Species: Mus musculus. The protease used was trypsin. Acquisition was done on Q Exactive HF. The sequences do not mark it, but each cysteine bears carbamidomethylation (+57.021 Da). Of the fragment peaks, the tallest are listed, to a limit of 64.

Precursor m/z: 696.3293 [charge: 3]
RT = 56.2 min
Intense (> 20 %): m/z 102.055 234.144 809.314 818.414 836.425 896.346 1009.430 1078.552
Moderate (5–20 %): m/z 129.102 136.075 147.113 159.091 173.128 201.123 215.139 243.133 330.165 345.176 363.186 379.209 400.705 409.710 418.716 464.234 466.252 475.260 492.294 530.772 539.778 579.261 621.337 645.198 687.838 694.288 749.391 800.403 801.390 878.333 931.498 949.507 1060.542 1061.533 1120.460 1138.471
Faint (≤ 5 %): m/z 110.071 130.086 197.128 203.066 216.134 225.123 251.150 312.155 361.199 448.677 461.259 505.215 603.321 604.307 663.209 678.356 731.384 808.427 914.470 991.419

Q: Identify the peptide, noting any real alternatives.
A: QLHIEGASLELSDDDTESK
Conf.: 99%

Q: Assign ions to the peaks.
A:
* 147.11 = y1
* 234.14 = y2
* 363.19 = y3
* 464.23 = y4
* 579.26 = y5
* 694.29 = y6
* 809.31 = y7
* 896.35 = y8
* 448.68 = y8 2+
* 1009.43 = y9
* 505.22 = y9 2+
* 1138.47 = y10
* 379.21 = b3
* 492.29 = b4
* 621.34 = b5
* 678.36 = b6
* 749.39 = b7
* 836.43 = b8
* 418.72 = b8 2+
* 949.51 = b9
* 475.26 = b9 2+
* 1078.55 = b10
* 539.78 = b10 2+
* 129.10 = y1-H2O
* 130.09 = y1-NH3
* 216.13 = y2-H2O
* 345.18 = y3-H2O
* 878.33 = y8-H2O
* 991.42 = y9-H2O
* 1120.46 = y10-H2O
* 225.12 = b2-NH3
* 361.20 = b3-H2O
* 603.32 = b5-H2O
* 604.31 = b5-NH3
* 731.38 = b7-H2O
* 818.41 = b8-H2O
* 409.71 = b8-H2O 2+
* 931.50 = b9-H2O
* 466.25 = b9-H2O 2+
* 1060.54 = b10-H2O
* 1061.53 = b10-NH3
* 530.77 = b10-H2O 2+
* 808.43 = a8
* 173.13 = int. SL-CO
* 201.12 = int. SL
* 203.07 = int. SD
* 215.14 = int. IE-CO
* 243.13 = int. IE
* 251.15 = int. LH
* 312.16 = int. SLE-H2O
* 330.17 = int. SLE
* 102.06 = immonium E
* 110.07 = immonium H

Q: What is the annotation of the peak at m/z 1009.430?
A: Ion: y9. m/z: 1009.430. Corresponds to the last 9 residues (LSDDDTESK), charge 1+.